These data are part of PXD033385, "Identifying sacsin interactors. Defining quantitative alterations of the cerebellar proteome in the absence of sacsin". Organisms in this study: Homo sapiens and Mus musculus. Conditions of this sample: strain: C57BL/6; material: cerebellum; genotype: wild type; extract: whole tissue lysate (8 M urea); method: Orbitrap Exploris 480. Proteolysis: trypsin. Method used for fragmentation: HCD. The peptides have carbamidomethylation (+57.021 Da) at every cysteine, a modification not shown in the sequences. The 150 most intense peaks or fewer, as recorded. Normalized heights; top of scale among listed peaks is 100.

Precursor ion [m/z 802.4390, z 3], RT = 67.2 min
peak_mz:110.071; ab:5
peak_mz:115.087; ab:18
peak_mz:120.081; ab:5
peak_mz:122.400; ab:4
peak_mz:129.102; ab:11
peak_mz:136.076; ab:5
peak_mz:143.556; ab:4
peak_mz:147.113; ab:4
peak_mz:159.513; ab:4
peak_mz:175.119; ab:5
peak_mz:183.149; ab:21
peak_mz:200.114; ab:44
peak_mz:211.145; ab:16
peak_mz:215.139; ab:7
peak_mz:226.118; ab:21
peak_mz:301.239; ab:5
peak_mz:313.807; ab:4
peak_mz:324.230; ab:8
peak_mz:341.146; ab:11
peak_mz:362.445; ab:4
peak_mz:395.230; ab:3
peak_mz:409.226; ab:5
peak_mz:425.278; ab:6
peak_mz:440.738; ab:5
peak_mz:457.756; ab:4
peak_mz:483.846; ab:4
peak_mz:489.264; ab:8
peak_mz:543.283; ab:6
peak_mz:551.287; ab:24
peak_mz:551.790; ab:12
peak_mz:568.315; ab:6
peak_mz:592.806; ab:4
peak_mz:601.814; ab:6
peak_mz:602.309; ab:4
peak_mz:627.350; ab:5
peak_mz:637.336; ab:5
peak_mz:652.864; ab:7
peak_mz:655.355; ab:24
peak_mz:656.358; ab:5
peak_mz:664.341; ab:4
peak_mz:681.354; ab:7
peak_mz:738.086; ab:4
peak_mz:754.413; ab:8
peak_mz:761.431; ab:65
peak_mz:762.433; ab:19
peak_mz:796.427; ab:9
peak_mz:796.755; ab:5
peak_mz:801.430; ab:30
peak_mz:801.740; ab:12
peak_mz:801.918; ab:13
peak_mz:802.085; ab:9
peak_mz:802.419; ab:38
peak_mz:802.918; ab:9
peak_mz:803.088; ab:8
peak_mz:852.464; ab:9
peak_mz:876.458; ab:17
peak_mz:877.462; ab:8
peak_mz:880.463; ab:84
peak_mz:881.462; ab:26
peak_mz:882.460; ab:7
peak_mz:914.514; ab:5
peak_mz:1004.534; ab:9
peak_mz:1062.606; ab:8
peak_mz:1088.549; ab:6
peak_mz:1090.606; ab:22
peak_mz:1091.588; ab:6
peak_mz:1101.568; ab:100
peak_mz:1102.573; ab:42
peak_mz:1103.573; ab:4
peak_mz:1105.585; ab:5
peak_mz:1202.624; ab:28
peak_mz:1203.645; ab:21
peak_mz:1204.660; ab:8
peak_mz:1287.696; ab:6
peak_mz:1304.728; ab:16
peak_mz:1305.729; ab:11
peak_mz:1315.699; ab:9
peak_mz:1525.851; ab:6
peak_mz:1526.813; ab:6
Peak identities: imm F = 120.081, y1 = 175.119, PL-CO internal = 183.149, b1 = 200.114, PL internal = 211.145, TL internal = 215.139, PQ internal = 226.118, PLL internal = 324.230, PQD internal = 341.146, y3 = 409.226, PLLT internal = 425.278, b8 2+ = 440.738, b9 2+ = 489.264, y10 2+ = 551.287, y10 2+ M+1 = 551.790, b5 = 568.315, y11-H2O 2+ = 592.806, y11 2+ = 601.814, b6-H2O = 637.336, b12 2+ = 652.864, b6 = 655.355, b6 M+1 = 656.358, y14-H2O 2+ = 754.413, y7 = 761.431, y7 M+1 = 762.433, parent-H2O 3+ = 796.427, parent-H2O 3+ M+1 = 796.755, a8 = 852.464, y8 = 876.458, y8 M+1 = 877.462, b8 = 880.463, b8 M+1 = 881.462, b8 M+2 = 882.460, y9 = 1004.534, a10 = 1062.606, b10 = 1090.606, y10 = 1101.568, y10 M+1 = 1102.573, y10 M+2 = 1103.573, y11 = 1202.624, b12-NH3 = 1287.696, b12 = 1304.728, b12 M+1 = 1305.729, y12 = 1315.699, y14 = 1525.851
Likeliest peptide: (+43.01)-RPGTLSPQPLLTPQDPAALSFR [leaning]
Measured neutral mass: 2404.295 Da